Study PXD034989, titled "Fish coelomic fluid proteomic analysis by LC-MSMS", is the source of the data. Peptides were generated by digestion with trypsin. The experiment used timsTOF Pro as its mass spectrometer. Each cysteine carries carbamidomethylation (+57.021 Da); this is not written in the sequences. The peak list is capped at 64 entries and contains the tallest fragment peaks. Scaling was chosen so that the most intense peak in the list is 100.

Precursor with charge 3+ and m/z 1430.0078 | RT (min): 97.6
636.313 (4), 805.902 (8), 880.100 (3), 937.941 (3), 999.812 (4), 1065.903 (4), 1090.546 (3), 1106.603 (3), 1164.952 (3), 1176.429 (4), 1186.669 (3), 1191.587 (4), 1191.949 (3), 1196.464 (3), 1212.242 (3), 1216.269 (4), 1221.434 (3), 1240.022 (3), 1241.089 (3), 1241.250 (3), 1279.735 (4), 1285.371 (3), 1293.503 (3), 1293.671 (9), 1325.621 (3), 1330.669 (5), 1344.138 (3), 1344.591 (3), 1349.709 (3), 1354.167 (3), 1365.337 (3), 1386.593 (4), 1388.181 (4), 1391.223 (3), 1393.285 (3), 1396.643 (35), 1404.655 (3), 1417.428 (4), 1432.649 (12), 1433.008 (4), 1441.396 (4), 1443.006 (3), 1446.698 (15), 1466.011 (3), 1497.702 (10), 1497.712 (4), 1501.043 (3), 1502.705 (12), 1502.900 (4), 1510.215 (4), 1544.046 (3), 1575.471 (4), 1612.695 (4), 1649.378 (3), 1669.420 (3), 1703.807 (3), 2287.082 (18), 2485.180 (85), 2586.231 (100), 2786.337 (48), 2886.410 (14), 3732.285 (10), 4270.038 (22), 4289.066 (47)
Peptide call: ATTFNYLTSCIMVTVTPTPSLDYTLTPLSGDQYTSCLR (low)
Annotation: y5 636.313, y14²⁺ 805.902, y16²⁺ 937.941, b12-NH3 1386.593, y12 1396.643, y13 1497.702, b13 1502.705, y20 2287.082, y22 2485.180, y23 2586.231, y25 2786.337